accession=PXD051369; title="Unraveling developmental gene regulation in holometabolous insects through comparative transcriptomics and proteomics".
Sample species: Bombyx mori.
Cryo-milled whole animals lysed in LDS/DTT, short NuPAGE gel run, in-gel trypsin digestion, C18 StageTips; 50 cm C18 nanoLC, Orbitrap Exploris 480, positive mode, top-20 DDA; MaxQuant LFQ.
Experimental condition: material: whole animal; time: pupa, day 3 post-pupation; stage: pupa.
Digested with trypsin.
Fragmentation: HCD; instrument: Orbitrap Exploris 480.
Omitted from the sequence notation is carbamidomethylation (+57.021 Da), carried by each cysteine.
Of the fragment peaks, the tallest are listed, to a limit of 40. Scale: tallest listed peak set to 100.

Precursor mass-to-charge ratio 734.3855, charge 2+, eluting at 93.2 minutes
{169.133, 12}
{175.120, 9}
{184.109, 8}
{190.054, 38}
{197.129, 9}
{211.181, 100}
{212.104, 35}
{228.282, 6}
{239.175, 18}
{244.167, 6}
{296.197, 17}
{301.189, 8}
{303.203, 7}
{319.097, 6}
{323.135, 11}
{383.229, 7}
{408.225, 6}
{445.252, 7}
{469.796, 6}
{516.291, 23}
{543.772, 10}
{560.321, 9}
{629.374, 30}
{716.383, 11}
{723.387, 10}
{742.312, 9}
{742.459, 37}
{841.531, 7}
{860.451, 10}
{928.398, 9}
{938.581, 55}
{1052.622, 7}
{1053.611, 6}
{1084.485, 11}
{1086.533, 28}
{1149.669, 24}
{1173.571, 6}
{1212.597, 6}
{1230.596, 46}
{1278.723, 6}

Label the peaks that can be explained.
175.120 [y_1+ +R], 445.252 [y_4+ +AQA], 516.291 [y_5+ +A], 629.374 [y_6+ +I], 742.459 [y_7+ +I], 841.531 [y_8+ +V], 938.581 [y_9+ +P], 469.796 [y_9++], 1052.622 [y_10+ +N], 1149.669 [y_11+ +P], 1278.723 [y_12+ +E], 190.054 [b_1+ +[+42.0106]-M[+15.9949]], 319.097 [b_2+ +E], 408.225 [internal PNPV]

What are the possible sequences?
1. [+42.0106]-M[+15.9949]EPNPVIIAAQAR: very strong

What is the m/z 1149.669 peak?
The peak at m/z 1149.669 is the ion y_11+, which here means the last 11 residues (PNPVIIAAQAR), charge 1+.

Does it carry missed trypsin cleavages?
No missed cleavages.